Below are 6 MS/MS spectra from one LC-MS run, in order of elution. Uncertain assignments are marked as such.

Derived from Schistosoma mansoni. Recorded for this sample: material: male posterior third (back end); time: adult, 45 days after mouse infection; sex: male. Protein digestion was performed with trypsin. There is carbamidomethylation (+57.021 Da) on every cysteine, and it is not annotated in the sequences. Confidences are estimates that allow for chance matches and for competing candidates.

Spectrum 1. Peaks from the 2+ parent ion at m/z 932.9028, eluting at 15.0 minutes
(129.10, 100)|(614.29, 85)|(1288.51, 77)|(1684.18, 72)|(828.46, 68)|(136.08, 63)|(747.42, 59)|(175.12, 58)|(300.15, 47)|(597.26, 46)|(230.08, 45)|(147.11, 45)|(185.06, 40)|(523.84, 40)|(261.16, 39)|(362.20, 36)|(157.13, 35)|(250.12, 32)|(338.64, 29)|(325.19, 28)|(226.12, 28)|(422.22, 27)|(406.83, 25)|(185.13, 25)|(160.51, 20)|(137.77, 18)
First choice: LADNYSN[Deamidated]DNDKHDTNK
Posterior probability: 25%
Next best: LADNYSNDN[Deamidated]DKHDTNK - 25%; LADN[Deamidated]YSNDNDKHDTNK - 20%; LADNYSNDNDKHDTNK as its M+1 isotope - 15%; another sequence or form - 15%
Either deamidation, or the instrument picked a heavier isotope.
Precursor neutral mass: 1863.791 Da
What each peak is (first sequence):
147.11,y(1) +K
261.16,y(2) +N
362.20,y(3) +T
614.29,y(5) +HD
1288.51,y(11)
185.13,b(2) +LA
300.15,b(3) +D
129.10,y(1)-H2O
597.26,y(5)-NH3
157.13,a(2)
230.08,internal-DN
136.08,immonium Y

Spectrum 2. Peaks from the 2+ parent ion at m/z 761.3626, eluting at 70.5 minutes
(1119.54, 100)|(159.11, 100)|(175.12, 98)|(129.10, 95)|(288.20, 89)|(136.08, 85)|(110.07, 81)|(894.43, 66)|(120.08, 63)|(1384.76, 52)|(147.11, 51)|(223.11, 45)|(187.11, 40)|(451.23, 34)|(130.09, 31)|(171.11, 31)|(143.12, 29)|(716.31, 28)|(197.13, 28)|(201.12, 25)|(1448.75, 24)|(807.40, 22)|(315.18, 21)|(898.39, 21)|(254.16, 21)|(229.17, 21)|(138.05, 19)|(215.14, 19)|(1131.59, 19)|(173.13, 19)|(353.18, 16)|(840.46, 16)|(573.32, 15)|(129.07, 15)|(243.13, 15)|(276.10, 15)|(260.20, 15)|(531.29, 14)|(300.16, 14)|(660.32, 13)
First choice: SVTDPQSFEEVQR
Posterior probability: 99%
Mass error: -0.0 ppm; Explained intensity: 34%; Taxon: Schistosoma mansoni; Precursor neutral mass: 1520.711 Da; Order not fixed by the main ion series: S1-V2, T3-D4, P5-Q6, E10-Q12
What each peak is:
175.12,y(1) +R
531.29,y(4) +EVQ
660.32,y(5) +E
807.40,y(6) +F
894.43,y(7) +S
1119.54,y(9) +PQ
187.11,b(2) +SV
159.11,a(2)
120.08,immonium F

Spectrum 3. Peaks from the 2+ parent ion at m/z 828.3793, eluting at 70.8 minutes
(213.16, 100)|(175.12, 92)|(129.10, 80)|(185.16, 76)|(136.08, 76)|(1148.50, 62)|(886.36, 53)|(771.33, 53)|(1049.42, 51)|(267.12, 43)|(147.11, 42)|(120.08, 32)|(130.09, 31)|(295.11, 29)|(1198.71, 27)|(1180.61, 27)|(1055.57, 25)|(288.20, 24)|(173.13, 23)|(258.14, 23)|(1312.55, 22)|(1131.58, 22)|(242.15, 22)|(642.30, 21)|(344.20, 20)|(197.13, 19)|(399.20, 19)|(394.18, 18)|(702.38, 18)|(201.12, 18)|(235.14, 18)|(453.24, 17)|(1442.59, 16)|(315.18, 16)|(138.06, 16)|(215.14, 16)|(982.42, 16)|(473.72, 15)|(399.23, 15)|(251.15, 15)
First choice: IVMYVYDETHNDR as its M+1 isotope
Posterior probability: 99%
Explained intensity: 53%; Precursor neutral mass: 1654.744 Da (M+1 peak); Order not fixed by the main ion series: I1-V2, T9-D12
What each peak is:
175.12,y(1) +R
642.30,y(5)
771.33,y(6) +E
886.36,y(7) +D
1049.42,y(8) +Y
1148.50,y(9) +V
1442.59,y(11) +MY
213.16,b(2) +IV
344.20,b(3) +M
185.16,a(2)
267.12,internal-MY-CO
295.11,internal-MY
394.18,internal-VMY
136.08,immonium Y

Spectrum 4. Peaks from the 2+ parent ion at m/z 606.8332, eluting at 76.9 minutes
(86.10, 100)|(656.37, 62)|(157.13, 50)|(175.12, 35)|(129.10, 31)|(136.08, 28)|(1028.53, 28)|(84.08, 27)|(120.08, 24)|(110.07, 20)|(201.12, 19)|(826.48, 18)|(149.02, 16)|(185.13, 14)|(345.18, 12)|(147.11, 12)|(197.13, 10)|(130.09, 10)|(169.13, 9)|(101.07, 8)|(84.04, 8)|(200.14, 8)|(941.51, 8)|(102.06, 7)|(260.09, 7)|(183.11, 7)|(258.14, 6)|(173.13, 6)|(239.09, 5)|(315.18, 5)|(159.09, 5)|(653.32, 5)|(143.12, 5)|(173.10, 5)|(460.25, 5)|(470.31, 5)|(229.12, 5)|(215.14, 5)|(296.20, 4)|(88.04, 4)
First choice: AISN[Deamidated]GIPVVADR
Posterior probability: 99%
Mass error: +0.7 ppm; Explained intensity: 60%; Taxon: Schistosoma mansoni; Precursor neutral mass: 1211.652 Da; Order not fixed by the main ion series: A1-I2, G5-I6, P7-V8, V9-D11
What each peak is:
175.12,y(1) +R
460.25,y(4) +VAD
656.37,y(6) +PV
826.48,y(8) +GI
941.51,y(9) +N[Deamidated]
1028.53,y(10) +S
185.13,b(2) +AI
157.13,a(2)
169.13,internal-PV-CO
173.13,internal-IS-CO
183.11,internal-IS-H2O
197.13,internal-PV
201.12,internal-IS
260.09,internal-SN[Deamidated]G
296.20,internal-PVV
86.10,immonium L/I
88.04,immonium D

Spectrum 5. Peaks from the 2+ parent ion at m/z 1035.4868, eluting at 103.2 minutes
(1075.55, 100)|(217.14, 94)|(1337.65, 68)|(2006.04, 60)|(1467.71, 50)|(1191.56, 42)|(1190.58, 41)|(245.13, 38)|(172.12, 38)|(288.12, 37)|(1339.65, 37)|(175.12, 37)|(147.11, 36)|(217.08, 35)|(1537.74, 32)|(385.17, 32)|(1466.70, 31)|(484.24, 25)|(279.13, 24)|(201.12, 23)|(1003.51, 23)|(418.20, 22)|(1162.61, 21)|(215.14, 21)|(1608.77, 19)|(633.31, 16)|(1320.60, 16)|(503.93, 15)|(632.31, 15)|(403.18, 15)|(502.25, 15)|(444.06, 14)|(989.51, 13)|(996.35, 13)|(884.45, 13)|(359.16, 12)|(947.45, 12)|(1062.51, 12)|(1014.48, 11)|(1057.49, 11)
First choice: MITDAAEFDSTVRPCIDK as its M+1 isotope
Posterior probability: 99%
Explained intensity: 56%; Taxon: Schistosoma mansoni; Precursor neutral mass: 2068.959 Da (M+1 peak); Order not fixed by the main ion series: M1-I2, T3-D4, S10-R13, P14-D17
What each peak is:
147.11,y(1) +K
632.31,y(5)
1075.55,y(9)
1190.58,y(10) +D
1337.65,y(11) +F
1466.70,y(12) +E
1537.74,y(13) +A
1608.77,y(14) +A
245.13,b(2) +MI
217.14,a(2)
201.12,internal-TV
215.14,internal-IT
217.08,internal-TD
288.12,internal-TDA
359.16,internal-TDAA
403.18,internal-DSTV
1467.71,y(12) isotope

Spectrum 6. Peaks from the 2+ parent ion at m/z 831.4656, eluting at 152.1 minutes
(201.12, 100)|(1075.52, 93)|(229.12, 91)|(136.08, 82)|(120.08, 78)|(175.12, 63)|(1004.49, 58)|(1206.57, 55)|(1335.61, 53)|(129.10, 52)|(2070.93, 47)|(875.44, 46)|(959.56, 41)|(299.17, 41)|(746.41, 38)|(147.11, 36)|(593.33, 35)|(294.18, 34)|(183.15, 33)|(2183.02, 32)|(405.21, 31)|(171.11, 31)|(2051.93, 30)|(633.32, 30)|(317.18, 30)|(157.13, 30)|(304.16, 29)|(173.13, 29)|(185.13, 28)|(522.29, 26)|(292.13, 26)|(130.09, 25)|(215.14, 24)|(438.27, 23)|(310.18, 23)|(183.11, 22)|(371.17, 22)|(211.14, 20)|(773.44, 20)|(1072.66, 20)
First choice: LGQAGYLGPIVAVEFK
Posterior probability: 90%
Mass error: -1.3 ppm; Explained intensity: 35%; Precursor neutral mass: 1660.917 Da; Order not fixed by the main ion series: L1-G2, A4-L7, G8-V11, V13-E14
What each peak is:
147.11,y(1) +K
294.18,y(2) +F
522.29,y(4) +VE
593.33,y(5) +A
959.56,y(9)
746.41,y(14)(2+)
171.11,b(2) +LG
299.17,b(3) +Q
129.10,y(1)-H2O
130.09,y(1)-NH3
405.21,y(3)-H2O
292.13,internal-AGY
120.08,immonium F
136.08,immonium Y